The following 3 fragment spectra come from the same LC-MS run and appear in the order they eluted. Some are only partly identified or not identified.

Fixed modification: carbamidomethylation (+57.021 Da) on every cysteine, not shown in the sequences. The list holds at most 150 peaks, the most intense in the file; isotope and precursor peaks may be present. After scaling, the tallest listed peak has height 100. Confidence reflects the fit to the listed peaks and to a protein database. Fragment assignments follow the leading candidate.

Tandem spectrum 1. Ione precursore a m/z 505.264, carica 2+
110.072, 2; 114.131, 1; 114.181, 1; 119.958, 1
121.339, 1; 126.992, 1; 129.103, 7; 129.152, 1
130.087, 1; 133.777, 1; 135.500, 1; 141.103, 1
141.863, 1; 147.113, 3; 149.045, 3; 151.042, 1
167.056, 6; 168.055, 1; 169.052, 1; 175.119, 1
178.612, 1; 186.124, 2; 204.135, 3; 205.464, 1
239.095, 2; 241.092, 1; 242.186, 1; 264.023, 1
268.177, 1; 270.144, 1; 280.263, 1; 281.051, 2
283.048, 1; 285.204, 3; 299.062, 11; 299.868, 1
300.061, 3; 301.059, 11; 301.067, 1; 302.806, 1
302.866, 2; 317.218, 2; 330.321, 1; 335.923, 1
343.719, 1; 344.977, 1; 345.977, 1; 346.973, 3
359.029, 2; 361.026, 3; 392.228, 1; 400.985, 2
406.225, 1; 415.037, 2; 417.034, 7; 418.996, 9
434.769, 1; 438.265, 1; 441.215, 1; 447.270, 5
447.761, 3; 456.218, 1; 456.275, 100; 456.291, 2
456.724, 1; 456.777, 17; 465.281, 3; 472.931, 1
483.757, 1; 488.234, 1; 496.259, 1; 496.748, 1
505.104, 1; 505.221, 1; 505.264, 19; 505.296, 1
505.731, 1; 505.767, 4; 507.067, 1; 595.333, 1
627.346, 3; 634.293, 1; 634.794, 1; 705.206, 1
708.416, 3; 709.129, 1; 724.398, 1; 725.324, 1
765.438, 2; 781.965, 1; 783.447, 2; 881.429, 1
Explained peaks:
| m/z | ion |
|---|---|
| 147.113 | y1 +K |
| 204.135 | y2 +G |
| 317.218 | y3 +L |
| 725.324 | y7 |
| 881.429 | y8 +R |
| 441.215 | y8(2+) |
| 285.204 | b2 +KR |
| 129.103 | y1-18 |
| 130.087 | y1-17 |
| 186.124 | y2-18 |
| 627.346 | y7-98 |
| 783.447 | y8-98 |
| 392.228 | y8-98(2+) |
| 268.177 | b2-17 |
| 595.333 | b6-98 |
| 708.416 | b7-98 |
| 765.438 | b8-98 |
| 456.275 | prec-98(2+) |
| 496.259 | prec-18(2+) |
| 496.748 | prec-17(2+) |
| 505.264 | prec(2+) |
| 456.777 | prec-98(2+)+i |
| 505.767 | prec(2+)+i |
Matches:
* KRPSGS(ph)LGK (0.60)
* KRPS(ph)GSLGK (0.25)
* another sequence or form (0.15)
The site of the modification is ambiguous.
Protein: G-protein coupled receptor family C group 5 member B (GPRC5B, Q9NZH0)
Organism: Homo sapiens

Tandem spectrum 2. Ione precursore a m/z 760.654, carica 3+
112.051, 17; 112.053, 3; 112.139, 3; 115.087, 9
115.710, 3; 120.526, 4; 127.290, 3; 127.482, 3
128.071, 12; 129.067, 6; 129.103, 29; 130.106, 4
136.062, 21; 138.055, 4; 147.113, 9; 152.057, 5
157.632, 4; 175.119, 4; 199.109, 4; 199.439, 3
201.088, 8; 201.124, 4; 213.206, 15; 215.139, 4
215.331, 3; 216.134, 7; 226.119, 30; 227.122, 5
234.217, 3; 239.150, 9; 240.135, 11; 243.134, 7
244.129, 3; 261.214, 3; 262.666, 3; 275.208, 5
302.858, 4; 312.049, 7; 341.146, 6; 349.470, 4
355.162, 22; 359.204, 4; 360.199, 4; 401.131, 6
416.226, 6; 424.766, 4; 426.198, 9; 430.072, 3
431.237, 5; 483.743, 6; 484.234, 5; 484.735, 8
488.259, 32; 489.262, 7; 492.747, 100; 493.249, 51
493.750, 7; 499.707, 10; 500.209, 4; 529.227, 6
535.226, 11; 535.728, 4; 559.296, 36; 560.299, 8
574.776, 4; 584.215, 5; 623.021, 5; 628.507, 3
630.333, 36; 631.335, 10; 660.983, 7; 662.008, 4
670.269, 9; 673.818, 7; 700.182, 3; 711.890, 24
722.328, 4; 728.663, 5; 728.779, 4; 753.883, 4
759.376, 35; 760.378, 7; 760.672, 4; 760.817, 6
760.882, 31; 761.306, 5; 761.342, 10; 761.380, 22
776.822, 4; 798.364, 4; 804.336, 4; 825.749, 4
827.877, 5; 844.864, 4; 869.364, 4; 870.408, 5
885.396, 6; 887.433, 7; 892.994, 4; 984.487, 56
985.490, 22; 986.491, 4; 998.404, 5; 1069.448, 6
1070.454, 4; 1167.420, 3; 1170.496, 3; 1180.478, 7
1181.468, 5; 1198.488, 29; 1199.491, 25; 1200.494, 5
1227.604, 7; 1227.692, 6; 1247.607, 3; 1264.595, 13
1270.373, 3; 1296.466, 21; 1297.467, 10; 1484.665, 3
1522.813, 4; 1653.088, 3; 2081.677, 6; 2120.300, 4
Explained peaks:
| m/z | ion |
|---|---|
| 175.119 | y1 +R |
| 360.199 | y3 +QG |
| 431.237 | y4 +A |
| 488.259 | y5 +G |
| 559.296 | y6 +A |
| 630.333 | y7 +A |
| 887.433 | y9 +QE |
| 984.487 | y10 +P |
| 492.747 | y10(2+) |
| 1167.420 | b10 |
| 584.215 | b10(2+) |
| 1296.466 | b11 +E |
| 870.408 | y9-17 |
| 483.743 | y10-18(2+) |
| 484.234 | y10-17(2+) |
| 401.131 | b4-98 |
| 529.227 | b5-98 |
| 869.364 | b8-98 |
| 998.404 | b9-98 |
| 499.707 | b9-98(2+) |
| 1069.448 | b10-98 |
| 535.226 | b10-98(2+) |
| 1198.488 | b11-98 |
| 776.822 | b14-98(2+) |
| 129.067 | internal AG |
| 201.088 | internal EA |
| 226.119 | internal PQ |
| 341.146 | internal PDQ |
| 355.162 | internal EPQ |
| 426.198 | internal AEPQ |
| 670.269 | internal PDQEAE |
| 227.122 | internal PQ+i |
| 489.262 | y5+i |
| 493.249 | y10(2+)+i |
| 493.750 | y10(2+)+2i |
| 500.209 | b9-98(2+)+i |
| 535.728 | b10-98(2+)+i |
| 560.299 | y6+i |
| 631.335 | y7+i |
| 985.490 | y10+i |
| 986.491 | y10+2i |
| 1070.454 | b10-98+i |
| 1199.491 | b11-98+i |
| 1200.494 | b11-98+2i |
| 1297.467 | b11+i |
Matches:
* DSES(ph)KPDQEAEPQEAAGAQGR (0.60)
* DS(ph)ESKPDQEAEPQEAAGAQGR (0.40)
The site of the modification is ambiguous.
Protein: Band 4.1-like protein 3 (EPB41L3, Q9Y2J2)
Organism: Homo sapiens

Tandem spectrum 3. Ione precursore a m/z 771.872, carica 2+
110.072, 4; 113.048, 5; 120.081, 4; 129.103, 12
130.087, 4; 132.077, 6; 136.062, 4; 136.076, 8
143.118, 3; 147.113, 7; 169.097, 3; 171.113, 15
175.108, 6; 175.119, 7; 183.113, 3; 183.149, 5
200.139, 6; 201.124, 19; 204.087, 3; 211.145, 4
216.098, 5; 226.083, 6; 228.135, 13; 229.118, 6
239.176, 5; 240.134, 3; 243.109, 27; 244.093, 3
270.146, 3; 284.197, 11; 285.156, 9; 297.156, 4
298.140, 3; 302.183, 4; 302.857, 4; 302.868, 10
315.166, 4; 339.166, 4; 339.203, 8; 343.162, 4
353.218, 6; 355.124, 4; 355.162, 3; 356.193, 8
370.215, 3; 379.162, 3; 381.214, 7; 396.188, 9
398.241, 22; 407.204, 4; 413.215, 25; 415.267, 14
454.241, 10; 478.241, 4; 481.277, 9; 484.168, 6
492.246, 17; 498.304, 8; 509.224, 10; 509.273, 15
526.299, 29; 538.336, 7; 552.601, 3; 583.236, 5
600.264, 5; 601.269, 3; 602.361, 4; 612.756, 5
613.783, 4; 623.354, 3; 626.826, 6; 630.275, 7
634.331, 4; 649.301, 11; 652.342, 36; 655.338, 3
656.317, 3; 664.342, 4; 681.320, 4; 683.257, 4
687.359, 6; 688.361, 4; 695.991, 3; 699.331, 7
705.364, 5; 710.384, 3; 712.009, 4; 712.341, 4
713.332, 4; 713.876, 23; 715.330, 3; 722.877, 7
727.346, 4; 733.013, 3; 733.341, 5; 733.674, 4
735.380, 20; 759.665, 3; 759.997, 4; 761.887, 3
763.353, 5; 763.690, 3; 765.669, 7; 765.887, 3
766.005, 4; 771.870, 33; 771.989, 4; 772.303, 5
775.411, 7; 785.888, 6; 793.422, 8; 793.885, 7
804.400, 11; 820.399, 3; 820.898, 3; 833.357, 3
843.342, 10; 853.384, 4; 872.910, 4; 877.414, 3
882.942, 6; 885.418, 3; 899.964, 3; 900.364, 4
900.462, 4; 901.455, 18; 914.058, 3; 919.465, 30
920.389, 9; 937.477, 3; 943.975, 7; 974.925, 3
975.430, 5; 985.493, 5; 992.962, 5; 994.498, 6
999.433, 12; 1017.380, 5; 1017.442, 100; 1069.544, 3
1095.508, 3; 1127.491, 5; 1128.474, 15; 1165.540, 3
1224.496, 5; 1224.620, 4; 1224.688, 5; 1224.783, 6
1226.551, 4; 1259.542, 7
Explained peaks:
| m/z | ion |
|---|---|
| 175.108 | y2 +GV |
| 454.241 | y5 +HAA |
| 652.342 | y7 +PT |
| 833.357 | y8 +T(ph) |
| 920.389 | y9 +S |
| 1017.442 | y10 +P |
| 509.224 | y10(2+) |
| 1259.542 | y12 +NQ |
| 630.275 | y12(2+) |
| 715.330 | y14(2+) +GL |
| 171.113 | b2 +IG |
| 284.197 | b3 +L |
| 398.241 | b4 +N |
| 526.299 | b5 +Q |
| 623.354 | b6 +P |
| 710.384 | b7 +S |
| 1226.551 | b11 |
| 613.783 | b11(2+) |
| 649.301 | b12(2+) +A |
| 713.332 | b14(2+) +AG |
| 228.135 | y3-18 |
| 634.331 | y7-18 |
| 735.380 | y8-98 |
| 919.465 | y10-98 |
| 999.433 | y10-18 |
| 1127.491 | y11-18 |
| 1128.474 | y11-17 |
| 381.214 | b4-17 |
| 509.273 | b5-17 |
| 793.422 | b8-98 |
| 664.342 | b14-98(2+) |
| 143.118 | a2 |
| 498.304 | a5 |
| 722.877 | prec-98(2+) |
| 763.353 | prec-17(2+) |
| 771.870 | prec(2+) |
| 243.109 | internal NQ |
| 285.156 | internal GLN |
| 356.193 | internal LNQ |
| 407.204 | internal PTHA |
| 413.215 | internal GLNQ |
| 478.241 | internal PTHAA |
| 110.072 | imm(H) |
Matches:
* IGLNQPST(ph)PTHAAGV (0.90)
* IGLNQPS(ph)TPTHAAGV (0.10)
The site of the modification is ambiguous.
Formula: C63H104N19O24P
Monoisotopic mass: 1541.7239 Da
Protein: Dual specificity mitogen-activated protein kinase kinase 1 (MAP2K1, Q02750)
Organism: Homo sapiens

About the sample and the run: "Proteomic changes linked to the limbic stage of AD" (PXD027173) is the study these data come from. The sample was sourced from Homo sapiens. Conditions of this sample: material: brain tissue, entorhinal cortex; clinical group: Alzheimer's disease (Braak stage III-IV); extract: Fe(III)-IMAC phosphopeptide enrichment. Digest: trypsin. MS instrument: Q Exactive HF | fragmentation: HCD.